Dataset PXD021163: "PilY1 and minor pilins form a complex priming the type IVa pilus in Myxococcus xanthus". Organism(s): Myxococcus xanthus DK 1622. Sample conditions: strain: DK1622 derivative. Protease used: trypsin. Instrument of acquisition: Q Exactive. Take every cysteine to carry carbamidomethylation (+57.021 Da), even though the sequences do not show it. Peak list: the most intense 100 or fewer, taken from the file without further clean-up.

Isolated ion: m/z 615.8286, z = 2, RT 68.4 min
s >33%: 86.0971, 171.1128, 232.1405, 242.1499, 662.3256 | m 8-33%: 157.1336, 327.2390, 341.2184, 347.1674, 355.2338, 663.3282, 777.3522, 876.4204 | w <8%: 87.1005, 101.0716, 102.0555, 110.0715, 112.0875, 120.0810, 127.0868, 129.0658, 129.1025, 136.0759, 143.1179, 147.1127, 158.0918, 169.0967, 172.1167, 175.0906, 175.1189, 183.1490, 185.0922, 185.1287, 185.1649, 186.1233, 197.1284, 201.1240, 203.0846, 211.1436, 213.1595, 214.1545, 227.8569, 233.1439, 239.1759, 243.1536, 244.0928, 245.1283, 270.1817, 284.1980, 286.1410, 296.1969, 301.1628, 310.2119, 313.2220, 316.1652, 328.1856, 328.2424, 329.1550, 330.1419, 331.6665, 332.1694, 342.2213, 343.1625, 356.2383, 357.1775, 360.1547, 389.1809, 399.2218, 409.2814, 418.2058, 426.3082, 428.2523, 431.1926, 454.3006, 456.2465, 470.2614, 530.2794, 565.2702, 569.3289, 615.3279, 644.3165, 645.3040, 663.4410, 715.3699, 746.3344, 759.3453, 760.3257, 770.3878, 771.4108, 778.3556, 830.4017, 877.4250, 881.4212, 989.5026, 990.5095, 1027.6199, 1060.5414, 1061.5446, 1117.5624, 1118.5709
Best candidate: IGAIVDPFAN[Deamidated]GR, confident
Modifications: deamidation on N10; Monoisotopic mass: 1229.6404 Da; Intensity explained: 91%; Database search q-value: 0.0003; Measured neutral mass: 1229.643 Da
Peak labels:
- 175.1189: y1
- 232.1405: y2
- 347.1674: y3
- 418.2058: y4
- 565.2702: y5
- 662.3256: y6
- 331.6665: y6 2+
- 777.3522: y7
- 389.1809: y7 2+
- 876.4204: y8
- 989.5026: y9
- 1060.5414: y10
- 1117.5624: y11
- 171.1128: b2
- 242.1499: b3
- 355.2338: b4
- 454.3006: b5
- 569.3289: b6
- 158.0918: y1-NH3
- 329.1550: y3-H2O
- 330.1419: y3-NH3
- 645.3040: y6-NH3
- 759.3453: y7-H2O
- 760.3257: y7-NH3
- 143.1179: a2
- 214.1545: a3
- 327.2390: a4
- 426.3082: a5
- 101.0716: internal GA-CO
- 129.0658: internal GA
- 157.1336: internal AI-CO
- 185.1287: internal AI
- 185.1649: internal IV-CO
- 213.1595: internal IV
- 244.0928: internal AN[Deamidated]G
- 245.1283: internal PF
- 284.1980: internal AIV
- 316.1652: internal PFA
- 328.1856: internal IVD
- 341.2184: internal GAIV
- 360.1547: internal DPF
- 399.2218: internal AIVD
- 431.1926: internal DPFA
- 86.0971: immonium L/I
- 112.0875: immonium R-NH3
- 120.0810: immonium F
- 87.1005: immonium L/I M+1
- 172.1167: b2 M+1
- 233.1439: y2 M+1
- 243.1536: b3 M+1
- 328.2424: a4 M+1
- 332.1694: y6 2+ M+1
- 342.2213: internal GAIV M+1
- 356.2383: b4 M+1
- 663.3282: y6 M+1
- 778.3556: y7 M+1
- 877.4250: y8 M+1
- 990.5095: y9 M+1
- 1061.5446: y10 M+1
- 1118.5709: y11 M+1